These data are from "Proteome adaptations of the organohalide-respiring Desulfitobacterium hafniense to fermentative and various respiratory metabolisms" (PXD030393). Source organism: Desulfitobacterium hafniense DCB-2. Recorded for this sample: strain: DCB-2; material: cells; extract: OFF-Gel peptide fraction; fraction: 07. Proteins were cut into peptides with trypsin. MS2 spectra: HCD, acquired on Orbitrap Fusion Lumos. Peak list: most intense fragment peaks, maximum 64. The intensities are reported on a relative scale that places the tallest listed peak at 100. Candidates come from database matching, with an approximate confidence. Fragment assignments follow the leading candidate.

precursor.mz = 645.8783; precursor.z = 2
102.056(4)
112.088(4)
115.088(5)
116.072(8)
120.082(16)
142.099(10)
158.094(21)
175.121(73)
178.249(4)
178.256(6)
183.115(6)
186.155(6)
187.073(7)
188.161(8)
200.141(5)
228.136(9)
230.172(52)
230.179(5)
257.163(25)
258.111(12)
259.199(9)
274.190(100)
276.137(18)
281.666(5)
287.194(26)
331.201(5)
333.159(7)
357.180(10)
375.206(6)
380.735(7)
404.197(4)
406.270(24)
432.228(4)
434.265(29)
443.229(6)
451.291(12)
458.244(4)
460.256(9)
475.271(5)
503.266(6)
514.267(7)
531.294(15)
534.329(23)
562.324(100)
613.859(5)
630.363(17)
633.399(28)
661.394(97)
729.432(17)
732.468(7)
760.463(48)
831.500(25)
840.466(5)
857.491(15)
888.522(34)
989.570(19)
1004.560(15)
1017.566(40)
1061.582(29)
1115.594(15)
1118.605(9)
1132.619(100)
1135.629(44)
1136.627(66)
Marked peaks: 102.056: imm(E); 112.088: imm(R-NH3); 120.082: imm(F); 158.094: y_1-NH3+; 175.121: y_1+; 187.073: GE internal; 200.141: QV-CO internal; 228.136: QV internal; 230.172: whole tag; 257.163: y_2-NH3+; 258.111: AGE internal; 259.199: a_1+; 274.190: y_2+; 276.137: FQ internal; 287.194: b_1+; 357.180: VAGE internal; 375.206: FQV internal; 406.270: a_2+; 434.265: b_2+; 443.229: y_4-NH3+; 460.256: y_4+; 514.267: y_5-NH3+; 531.294: y_5+; 534.329: a_3+; 562.324: b_3+; 630.363: y_6+; 633.399: a_4+; 661.394: b_4+; 729.432: y_7+; 732.468: a_5+; 760.463: b_5+; 831.500: b_6+; 840.466: y_8-NH3+; 857.491: y_8+; 888.522: b_7+; 989.570: a_8+; 1004.560: y_9+; 1017.566: b_8+
Sequences that fit:
1. (+229.16)-GFQVVAGEVR 0.99
Modified residues: a TMT 6/10/11-plex tag on the N-terminus; Explained intensity: 72%; Cleavages seen: 9 of 9; From protein: Methyl-accepting chemotaxis sensory transducer (Dhaf_4516, B8FWL9); Location: 207-216; Residues whose order the peaks leave open: none